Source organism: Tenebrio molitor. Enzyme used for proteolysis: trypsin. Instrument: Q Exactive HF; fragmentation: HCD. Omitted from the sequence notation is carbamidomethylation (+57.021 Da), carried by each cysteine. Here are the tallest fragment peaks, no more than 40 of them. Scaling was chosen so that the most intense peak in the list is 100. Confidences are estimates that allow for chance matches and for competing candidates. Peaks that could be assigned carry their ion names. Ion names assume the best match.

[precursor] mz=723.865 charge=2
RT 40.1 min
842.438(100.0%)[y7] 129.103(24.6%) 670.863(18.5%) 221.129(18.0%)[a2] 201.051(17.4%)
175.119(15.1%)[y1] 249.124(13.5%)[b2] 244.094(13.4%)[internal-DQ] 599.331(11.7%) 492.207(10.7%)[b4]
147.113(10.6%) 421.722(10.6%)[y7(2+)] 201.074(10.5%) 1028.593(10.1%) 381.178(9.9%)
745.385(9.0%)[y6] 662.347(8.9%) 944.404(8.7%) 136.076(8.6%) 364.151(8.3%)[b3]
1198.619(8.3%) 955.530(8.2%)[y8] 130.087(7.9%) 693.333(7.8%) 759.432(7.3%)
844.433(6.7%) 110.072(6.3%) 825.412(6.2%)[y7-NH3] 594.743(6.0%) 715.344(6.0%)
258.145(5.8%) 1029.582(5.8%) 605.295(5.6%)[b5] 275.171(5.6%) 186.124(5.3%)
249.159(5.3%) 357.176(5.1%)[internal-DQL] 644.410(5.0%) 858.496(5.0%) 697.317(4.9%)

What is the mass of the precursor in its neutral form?
Result 1445.715 Da; calc: (m/z − 1.00728) × 2.

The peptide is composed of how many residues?
The peptide has 12 residues.

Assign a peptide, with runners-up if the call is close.
TFDQLPPEESKR
Probability: 0.99

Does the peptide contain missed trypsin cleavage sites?
After K11; 1 in total.